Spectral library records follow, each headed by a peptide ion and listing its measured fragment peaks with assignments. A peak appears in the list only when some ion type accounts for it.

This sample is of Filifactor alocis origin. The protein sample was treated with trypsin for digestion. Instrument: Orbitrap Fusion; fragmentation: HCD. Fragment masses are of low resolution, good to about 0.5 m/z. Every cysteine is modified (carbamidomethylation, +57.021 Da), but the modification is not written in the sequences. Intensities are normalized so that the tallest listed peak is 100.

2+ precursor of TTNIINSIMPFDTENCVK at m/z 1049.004
185.1 7 b(2)-H2O
203.0 6 b(2)
228.1 5 y(2)-H2O
317.1 29 b(3)
402.2 20 a(4)
406.2 5 y(3)
412.1 8 b(4)-H2O
430.1 42 b(4)
431.1 9 b(4) isotope
525.2 10 b(5)-H2O
543.2 13 b(5)
640.4 5 b(6)-NH3
649.0 9 y(5)
726.4 5 b(7)-H2O
727.3 9 b(7)-NH3
744.2 9 b(7)
750.3 14 y(6)
751.3 5 y(6) isotope
839.5 6 b(8)-H2O
840.4 8 b(8)-NH3
857.5 5 b(8)
988.4 5 b(9)
1092.5 4 y(9)-NH3
1109.3 100 y(9)
1110.4 70 y(9) isotope
1223.3 6 y(10)-NH3
1240.4 57 y(10)
1241.4 34 y(10) isotope
1353.4 10 y(11)
1354.5 9 y(11) isotope
1440.5 10 y(12)
1441.5 11 y(12) isotope
1554.7 22 y(13)
1555.6 20 y(13) isotope
1667.6 10 y(14)
1668.6 8 y(14) isotope
How sure: confident

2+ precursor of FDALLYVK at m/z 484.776
147.1 24 y(1)
235.1 64 a(2)
246.1 31 y(2)
263.1 83 b(2)
306.3 7 a(3)
334.1 27 b(3)
409.1 42 y(3)
447.2 11 b(4)
522.2 49 y(4)
523.3 12 y(4) isotope
532.3 8 a(5)
560.3 9 b(5)
706.3 100 y(6)
707.4 17 y(6) isotope
821.4 59 y(7)
How sure: confident

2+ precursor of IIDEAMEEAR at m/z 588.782
175.1 3 y(1)
199.1 58 a(2)
227.1 12 b(2)
229.0 5 y(2)-NH3
246.1 6 y(2)
342.2 5 b(3)
358.2 4 y(3)-NH3
375.1 4 y(3)
504.3 8 y(4)
505.1 1 y(4) isotope
542.2 1 b(5)
635.2 13 y(5)
636.3 3 y(5) isotope
706.2 15 y(6)
707.2 7 y(6) isotope
817.3 3 y(7)-H2O
835.3 18 y(7)
836.3 6 y(7) isotope
933.4 4 y(8)-NH3
934.3 1 y(8)-NH3 isotope
950.3 100 y(8)
951.3 48 y(8) isotope
1063.3 12 y(9)
1064.3 9 y(9) isotope
How sure: confident

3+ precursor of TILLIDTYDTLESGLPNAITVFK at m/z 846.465
187.2 44 a(2)
215.1 57 b(2)
294.2 15 y(2)
310.2 18 b(3)-H2O
328.3 22 b(3)
445.3 39 y(8)++
494.2 20 y(4)
554.3 20 b(5)
607.3 10 y(5)
770.3 11 b(7)
792.5 10 y(7)
889.5 100 y(8)
915.4 11 b(8)-H2O
935.4 11 y(17)++
1059.6 17 y(10)
1146.6 34 y(11)
1149.5 12 b(10)
1275.6 25 y(12)
1276.6 20 y(12) isotope
How sure: confident

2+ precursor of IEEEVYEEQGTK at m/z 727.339
215.1 58 a(2)
243.1 54 b(2)
248.2 11 y(2)
305.2 24 y(3)
372.2 25 b(3)
427.8 9 y(7)++
433.1 10 y(4)
477.2 11 y(8)++
501.1 33 b(4)
562.2 41 y(5)
572.3 14 a(5)
691.2 30 y(6)
692.4 17 y(6) isotope
854.3 100 y(7)
855.3 33 y(7) isotope
953.4 31 y(8)
954.3 14 y(8) isotope
1082.4 52 y(9)
1083.2 15 y(9) isotope
1211.5 78 y(10)
1212.4 39 y(10) isotope
How sure: confident

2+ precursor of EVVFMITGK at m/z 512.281
147.0 26 y(1)
201.1 89 a(2)
204.2 29 y(2)
211.1 18 b(2)-H2O
229.2 58 b(2)
305.2 71 y(3)
310.2 20 b(3)-H2O
328.2 15 b(3)
418.2 60 y(4)
447.7 12 y(8)++
457.2 16 b(4)-H2O
531.3 9 y(5)-H2O
532.2 9 y(5)-NH3
549.3 100 y(5)
550.3 22 y(5) isotope
588.3 9 b(5)-H2O
696.3 92 y(6)
795.3 72 y(7)
796.3 30 y(7) isotope
How sure: confident